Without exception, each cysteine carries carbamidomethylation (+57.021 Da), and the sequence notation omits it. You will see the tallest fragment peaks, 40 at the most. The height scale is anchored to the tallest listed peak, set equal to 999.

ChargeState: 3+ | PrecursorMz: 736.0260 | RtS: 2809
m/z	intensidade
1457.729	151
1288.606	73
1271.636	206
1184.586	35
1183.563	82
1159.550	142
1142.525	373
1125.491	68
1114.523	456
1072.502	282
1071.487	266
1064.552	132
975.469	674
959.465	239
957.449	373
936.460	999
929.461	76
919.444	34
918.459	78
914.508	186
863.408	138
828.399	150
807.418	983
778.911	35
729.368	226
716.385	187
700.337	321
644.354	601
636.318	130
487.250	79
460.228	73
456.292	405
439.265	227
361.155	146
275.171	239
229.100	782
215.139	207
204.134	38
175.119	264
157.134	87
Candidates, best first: {"WVREEQENAKEYGMPAIR": "99%"}
Modifications: none; Molecular formula: C96H148N28O30S; Intensity explained: 64%; Order taken from the database: W1-E5, G13-M14, P15-I17
Annotation:
y1 175.119
internal MP 229.100
y4-NH3 439.265
y4 456.292
y8-NH3++ 460.228
y6 644.354
b5 700.337
y7 807.418
b6 828.399
y8-H2O 918.459
y8-NH3 919.444
y8 936.460
b7 957.449
y9 1064.552
b8 1071.487
a9 1114.523
b9-NH3 1125.491
b9 1142.525

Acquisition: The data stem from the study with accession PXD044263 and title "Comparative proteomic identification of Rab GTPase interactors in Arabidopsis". The biological material was derived from Arabidopsis thaliana. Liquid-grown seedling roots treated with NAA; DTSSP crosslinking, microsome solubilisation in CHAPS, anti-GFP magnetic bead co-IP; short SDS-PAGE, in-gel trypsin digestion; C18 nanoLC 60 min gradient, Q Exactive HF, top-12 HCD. The sample: strain: Col-0; material: roots; treatment: naphthyl acetic acid; dose: 5 µM; time: 3 days after treatment (17 days growth); medium: 0.3x Murashige and Skoog, 1% sucrose, liquid; extract: anti-GFP co-immunoprecipitation of crosslinked microsomes. Proteolysis was carried out with trypsin.